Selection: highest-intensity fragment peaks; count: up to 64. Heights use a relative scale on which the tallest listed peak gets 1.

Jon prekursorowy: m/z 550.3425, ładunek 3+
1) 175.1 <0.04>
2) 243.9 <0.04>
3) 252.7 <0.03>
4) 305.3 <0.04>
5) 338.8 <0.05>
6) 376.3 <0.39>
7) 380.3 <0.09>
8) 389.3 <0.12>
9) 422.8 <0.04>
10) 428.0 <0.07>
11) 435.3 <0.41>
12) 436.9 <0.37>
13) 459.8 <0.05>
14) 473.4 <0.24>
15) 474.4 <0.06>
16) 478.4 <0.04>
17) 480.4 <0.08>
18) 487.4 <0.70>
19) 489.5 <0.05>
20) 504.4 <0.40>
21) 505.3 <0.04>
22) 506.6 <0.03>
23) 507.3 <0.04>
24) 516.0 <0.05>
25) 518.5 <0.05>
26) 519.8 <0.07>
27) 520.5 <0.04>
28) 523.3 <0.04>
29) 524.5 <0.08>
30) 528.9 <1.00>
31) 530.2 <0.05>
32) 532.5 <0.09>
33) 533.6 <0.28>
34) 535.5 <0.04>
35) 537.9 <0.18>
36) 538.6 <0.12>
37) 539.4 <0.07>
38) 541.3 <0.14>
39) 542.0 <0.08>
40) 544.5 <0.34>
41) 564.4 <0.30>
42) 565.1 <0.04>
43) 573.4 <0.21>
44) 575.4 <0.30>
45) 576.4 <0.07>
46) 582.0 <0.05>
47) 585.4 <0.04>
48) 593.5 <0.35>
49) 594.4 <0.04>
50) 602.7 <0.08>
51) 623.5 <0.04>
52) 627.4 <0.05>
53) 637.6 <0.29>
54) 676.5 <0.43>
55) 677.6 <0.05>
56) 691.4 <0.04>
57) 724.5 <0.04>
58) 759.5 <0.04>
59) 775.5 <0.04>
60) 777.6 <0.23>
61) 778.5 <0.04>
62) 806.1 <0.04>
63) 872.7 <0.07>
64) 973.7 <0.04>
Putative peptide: [+229.1629]-IHLPSPVTAQK[+229.1629] (prob. 99%)
Modifications: a TMT 6/10/11-plex tag on the N-terminus and a TMT 6/10/11-plex tag on K11; Calculated mass: 1648.0078 Da; Matched intensity: 70%; Protein's organism: Homo sapiens
Ions assigned: y8 2+ = 528.9, b7 2+ = 487.4, y4 = 676.5, y2 = 504.4, y1 = 376.3, y6 2+ = 436.9, b3 = 593.5, prec-H2O 3+ = 544.5, y3 = 575.4, b9-H2O 2+ = 564.4, b10 2+ = 637.6, b5 = 777.6, b9 2+ = 573.4, b8 2+ = 537.9, b5 2+ = 389.3, b5-H2O 2+ = 380.3, b2 or y7 2+ = 480.4, y3 iso1 = 576.4, y6 = 872.7, y4 2+ = 338.8, y4 iso1 = 677.6, y9 2+ = 585.4, b7 = 973.7, b5-H2O = 759.5, y5 = 775.5, b5 iso1 = 778.5, y2 iso1 = 505.3, b3 iso1 = 594.4, y2 2+ = 252.7

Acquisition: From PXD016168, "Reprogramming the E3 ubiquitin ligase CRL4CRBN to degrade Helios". The sample was prepared from Homo sapiens. Proteins were digested with trypsin. Spectra were recorded on Orbitrap Fusion Lumos using CID fragmentation. Fragment masses are of low resolution, good to about 0.5 m/z.